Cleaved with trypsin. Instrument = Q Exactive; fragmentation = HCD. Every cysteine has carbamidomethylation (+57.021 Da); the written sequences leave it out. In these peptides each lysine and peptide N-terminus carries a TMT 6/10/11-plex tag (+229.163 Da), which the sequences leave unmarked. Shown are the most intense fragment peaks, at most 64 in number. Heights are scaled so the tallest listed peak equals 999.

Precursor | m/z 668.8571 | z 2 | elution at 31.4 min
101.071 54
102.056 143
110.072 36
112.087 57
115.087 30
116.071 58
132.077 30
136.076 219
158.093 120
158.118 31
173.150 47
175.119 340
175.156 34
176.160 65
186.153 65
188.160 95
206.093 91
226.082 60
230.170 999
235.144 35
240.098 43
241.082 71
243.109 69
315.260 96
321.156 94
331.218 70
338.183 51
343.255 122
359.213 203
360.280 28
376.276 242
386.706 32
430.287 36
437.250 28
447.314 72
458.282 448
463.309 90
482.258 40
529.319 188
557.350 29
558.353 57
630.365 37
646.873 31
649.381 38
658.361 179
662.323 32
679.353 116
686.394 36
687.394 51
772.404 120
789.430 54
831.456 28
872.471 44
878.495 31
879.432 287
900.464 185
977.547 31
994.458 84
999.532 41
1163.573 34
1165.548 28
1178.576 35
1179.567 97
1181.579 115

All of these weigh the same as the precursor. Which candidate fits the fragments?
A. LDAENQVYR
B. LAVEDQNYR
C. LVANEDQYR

The answer is A, LDAENQVYR.

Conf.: 99%
Ion assignments: Imm-Q = 101.071; Imm-E = 102.056; Imm-R-NH3 = 112.087; Imm-Y = 136.076; y1-NH3 = 158.093; y1 = 175.119; whole tag = 230.170; internal NQ = 243.109; a1 = 315.260; y2-NH3 = 321.156; y2 = 338.183; b1 = 343.255; a2 = 430.287; y3 = 437.250; b2 = 458.282; b3 = 529.319; a4 = 630.365; b4 = 658.361; y5-NH3 = 662.323; y5 = 679.353; b5 = 772.404; a6 = 872.471; y7 = 879.432; b6 = 900.464; y8 = 994.458; b7 = 999.532